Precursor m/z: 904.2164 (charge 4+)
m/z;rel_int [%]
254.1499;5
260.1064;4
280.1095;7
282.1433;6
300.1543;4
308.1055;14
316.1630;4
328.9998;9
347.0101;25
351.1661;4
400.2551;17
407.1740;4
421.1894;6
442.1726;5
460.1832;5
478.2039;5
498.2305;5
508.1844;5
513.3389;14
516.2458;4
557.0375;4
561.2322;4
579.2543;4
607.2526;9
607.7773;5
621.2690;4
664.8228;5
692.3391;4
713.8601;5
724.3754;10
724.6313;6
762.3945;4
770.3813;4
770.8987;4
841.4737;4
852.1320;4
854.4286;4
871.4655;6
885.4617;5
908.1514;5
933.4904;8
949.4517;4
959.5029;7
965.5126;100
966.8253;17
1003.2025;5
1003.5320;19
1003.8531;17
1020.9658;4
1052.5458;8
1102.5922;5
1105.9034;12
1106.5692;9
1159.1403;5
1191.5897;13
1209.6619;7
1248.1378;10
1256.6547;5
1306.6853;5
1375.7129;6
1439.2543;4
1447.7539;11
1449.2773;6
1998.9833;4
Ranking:
- EAVC(cam)FIPGEGHTLQEHQIVLVEGGRTQDLPGVK | 0.90
Explained intensity: 39% | Backbone bonds with an ion: 8 of 32 | Protein match: Small ribosomal subunit protein uS12m (MRPS12, O15235) | Species: Homo sapiens
Peak assignments: 254.15 internal PGV; 282.14 b3-H2O; 300.15 b3; 400.26 y4; 407.17 internal VC(cam)F; 421.19 internal C(cam)FI; 442.17 b4-H2O; 460.18 b4; 478.20 internal PGEGH; 513.34 y5; 579.25 internal PGEGHT; 607.25 b5; 852.13 y23^3; 965.51 y27^3; 1003.20 y28^3; 1256.65 y12; 1439.25 y27-NH3^2; 1447.75 y27^2

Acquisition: The study covers Homo sapiens and Mus musculus. Proteins were proteolysed with trypsin. The instrument used was Q Exactive.